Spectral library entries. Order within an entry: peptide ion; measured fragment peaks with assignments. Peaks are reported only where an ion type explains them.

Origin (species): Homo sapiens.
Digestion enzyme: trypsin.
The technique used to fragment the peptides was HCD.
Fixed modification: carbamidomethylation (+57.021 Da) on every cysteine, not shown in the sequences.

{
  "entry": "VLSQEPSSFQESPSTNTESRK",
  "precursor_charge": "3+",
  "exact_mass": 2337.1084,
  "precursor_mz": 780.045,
  "msms": {"120.082": [9, "imm(F)"],"129.103": [30, "y1-H2O"],"130.087": [5, "y1-NH3"],"147.113": [11, "y1"],"185.093": [5, "internal PS"],"185.165": [100, "a2"],"201.124": [4, "internal LS"],"213.160": [61, "b2"],"216.098": [44, "internal SQ"],"240.100": [4, "internal QE-H2O"],"258.109": [17, "internal QE"],"300.192": [4, "b3"],"327.129": [4, "internal SQE-H2O"],"345.140": [33, "internal SQE"],"390.246": [9, "y3"],"519.292": [4, "y4"],"539.285": [4, "b5-H2O"],"547.254": [9, "internal PSSFQ"],"557.290": [11, "b5"],"620.338": [5, "y5"],"676.296": [10, "internal PSSFQE"],"882.917": [5, "y16-NH3 2+"],"891.422": [56, "y16 2+"],"922.471": [4, "y8"],"946.934": [4, "y17-H2O 2+"],"947.439": [10, "y17-NH3 2+"],"955.939": [16, "y17 2+"],"1011.457": [4, "y18-NH3 2+"],"1011.964": [9, "y18-NH3 2+ isotope"],"1019.514": [54, "y9"],"1054.984": [5, "y19-NH3 2+"],"1063.489": [44, "y19 2+"],"1106.543": [30, "y10"],"1235.590": [14, "y11"],"1236.589": [14, "y11 isotope"],"1363.641": [14, "y12"]}
}
Match probability: 99%

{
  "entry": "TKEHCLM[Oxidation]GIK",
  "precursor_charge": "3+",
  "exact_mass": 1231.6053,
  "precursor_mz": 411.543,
  "msms": {"110.071": [10, "imm(H)"],"129.102": [100, "y1-H2O"],"130.086": [42, "y1-NH3"],"133.043": [11, "imm(C(cam))"],"147.113": [40, "y1"],"248.629": [6, "b4 2+"],"260.197": [5, "y2"],"317.218": [19, "y3"],"318.148": [5, "internal LM[Oxidation]G"],"328.644": [6, "b5 2+"],"385.186": [8, "b6 2+"],"390.209": [12, "parent-CH4SO 3+"],"395.204": [6, "internal KEH"],"400.255": [22, "y4-CH4SO"],"405.717": [13, "y7-CH4SO 2+"],"437.716": [18, "y7 2+"],"464.252": [12, "y4"],"468.255": [7, "a4"],"470.237": [6, "y8-CH4SO 2+"],"487.215": [6, "b8 2+"],"493.233": [11, "y8-H2O 2+"],"496.251": [8, "b4"],"502.236": [4, "y8 2+"],"513.339": [11, "y5-CH4SO"],"534.287": [15, "y9-CH4SO 2+"],"566.285": [10, "y9 2+"],"577.338": [8, "y5"],"656.283": [5, "b5"],"673.370": [21, "y6-CH4SO"],"737.367": [15, "y6"],"810.429": [7, "y7-CH4SO"]}
}
Match probability: 99%

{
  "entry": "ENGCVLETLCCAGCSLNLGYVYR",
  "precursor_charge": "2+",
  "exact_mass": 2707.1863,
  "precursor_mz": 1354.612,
  "msms": {"338.182": [31, "y2"],"437.251": [26, "y3"],"443.135": [17, "b4-H2O"],"461.145": [7, "b4"],"542.200": [20, "b5-H2O"],"543.184": [13, "b5-NH3"],"560.215": [16, "b5"],"600.312": [18, "y4"],"655.286": [15, "b6-H2O"],"656.271": [11, "b6-NH3"],"657.337": [65, "y5"],"673.301": [6, "b6"],"770.422": [28, "y6"],"884.458": [53, "y7"],"885.374": [11, "b8-H2O"],"997.537": [13, "y8"],"1084.585": [26, "y9"],"1244.590": [20, "y10"],"1301.627": [66, "y11"],"1372.658": [36, "y12"],"1532.708": [53, "y13"],"1692.731": [100, "y14"],"1805.812": [46, "y15"],"1906.865": [77, "y16"],"2035.905": [50, "y17"],"2148.975": [32, "y18"]}
}
Match probability: 99%

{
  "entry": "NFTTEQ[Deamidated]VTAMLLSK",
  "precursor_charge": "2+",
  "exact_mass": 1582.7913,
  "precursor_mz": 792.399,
  "msms": {"234.123": [100, "a2"],"234.145": [25, "y2"],"262.118": [59, "b2"],"347.229": [38, "y3"],"363.167": [16, "b3"],"446.200": [14, "b4-H2O"],"662.391": [12, "y6"],"763.436": [54, "y7"],"862.507": [15, "y8"],"991.555": [56, "y9"],"1102.577": [12, "y10-H2O"],"1120.594": [53, "y10"],"1221.641": [89, "y11"],"1322.678": [74, "y12"]}
}
Match probability: 99%